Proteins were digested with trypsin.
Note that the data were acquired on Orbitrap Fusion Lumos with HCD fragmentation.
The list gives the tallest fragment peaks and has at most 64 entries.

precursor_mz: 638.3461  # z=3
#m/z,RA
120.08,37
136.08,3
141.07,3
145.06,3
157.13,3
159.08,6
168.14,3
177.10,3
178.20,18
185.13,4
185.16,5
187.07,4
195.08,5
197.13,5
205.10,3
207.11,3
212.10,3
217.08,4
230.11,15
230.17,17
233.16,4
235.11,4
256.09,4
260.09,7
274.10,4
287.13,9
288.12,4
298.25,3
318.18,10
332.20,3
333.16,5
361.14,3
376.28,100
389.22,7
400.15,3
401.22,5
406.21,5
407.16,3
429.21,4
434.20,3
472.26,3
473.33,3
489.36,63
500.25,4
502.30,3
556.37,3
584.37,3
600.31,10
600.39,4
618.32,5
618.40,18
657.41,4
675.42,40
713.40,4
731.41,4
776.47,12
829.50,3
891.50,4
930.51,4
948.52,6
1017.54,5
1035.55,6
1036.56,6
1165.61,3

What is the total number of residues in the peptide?
A total of 16 residues.

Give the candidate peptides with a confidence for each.
TQGFLALFSGDTGEIK[+229.1629]
Match confidence: secure, 99%
Could also be: n/a

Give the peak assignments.
376.28: y1, 489.36: y2, 675.42: y4, 120.08: imm F, 618.40: y3, 230.17: intact tag, 230.11: b2, 776.47: y5, 318.18: int GFL, 600.31: b6-H2O, 287.13: b3, 260.09: int SGD, 389.22: int GFLA, 159.08: int TG, 1036.56: y8 isotope, 1035.55: y8, 948.52: y7, 1017.54: y8-H2O, 618.32: b6, 333.16: int QGF, 406.21: a4, 600.39: y3-H2O, 713.40: b7-H2O, 235.11: int FS, 217.08: int DT, 930.51: y7-H2O, 187.07: int GE, 256.09: int GDT-H2O, 274.10: int GDT, 288.12: int TGE, 731.41: b7, 891.50: y6, 657.41: y4-H2O, 185.13: int LA, 205.10: int GF, 212.10: b2-H2O, 434.20: b4, 207.11: int FS-CO, 157.13: int LA-CO, 177.10: int GF-CO, 332.20: int FLA, 145.06: int SG, 141.07: int TG-H2O, 361.14: int SGDT, 407.16: int FSGD

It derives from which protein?
RuvB-like 2 (Ruvbl2, Q9WTM5), residues 254 to 269.

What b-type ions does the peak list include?
b2, b3, b4, b6 and b7.

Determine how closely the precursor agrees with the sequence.
Calculation gives m/z 638.3454, hence an error of +1.0 ppm.

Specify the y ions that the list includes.
y1, y2, y3, y4, y5, y6, y7 and y8.